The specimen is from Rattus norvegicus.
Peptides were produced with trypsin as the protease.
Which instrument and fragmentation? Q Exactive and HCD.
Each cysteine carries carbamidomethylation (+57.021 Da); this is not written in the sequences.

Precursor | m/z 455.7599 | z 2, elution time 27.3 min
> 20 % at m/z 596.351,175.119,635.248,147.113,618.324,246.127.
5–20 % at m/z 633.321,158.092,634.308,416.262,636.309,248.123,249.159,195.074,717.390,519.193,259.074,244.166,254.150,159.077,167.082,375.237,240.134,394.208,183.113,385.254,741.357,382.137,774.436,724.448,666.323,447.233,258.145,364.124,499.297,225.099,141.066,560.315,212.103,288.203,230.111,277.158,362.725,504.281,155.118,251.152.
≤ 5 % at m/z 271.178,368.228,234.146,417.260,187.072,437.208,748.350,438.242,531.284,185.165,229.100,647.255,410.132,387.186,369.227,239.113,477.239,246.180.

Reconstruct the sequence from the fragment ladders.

The neutral mass is 909.505 Da for the 2+ precursor at m/z 455.7599.

y ladder, starting at 19.018 for water plus a proton, read from the C-terminus:
y1 175.119: +156.101 = R
y2 288.203: +113.084 = L/I
y3 385.254: +97.051 = P
y4 499.297: +114.043 = N
y5 596.351: +97.054 = P
y6 724.448: +128.097 = K
Last y -> MH+ (whole peptide): 186.06 = a gap, perhaps W, or A + D, or E + G

So far the sequence reads (186.06 Da)KPNPLR, with masses in place of the unread parts. L is written for L/I.

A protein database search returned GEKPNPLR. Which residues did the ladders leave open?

The gap of 186.06 is GE, calculated 186.064.
Peptide mass: 909.503 Da (calculated).

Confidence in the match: 99%
Fragment annotation:
* 175.119 = y1
* 288.203 = y2
* 385.254 = y3
* 499.297 = y4
* 596.351 = y5
* 724.448 = y6
* 362.725 = y6^2+
* 187.072 = b2
* 158.092 = y1-17
* 271.178 = y2-17
* 368.228 = y3-17
* 394.208 = b4-18
* 159.077 = a2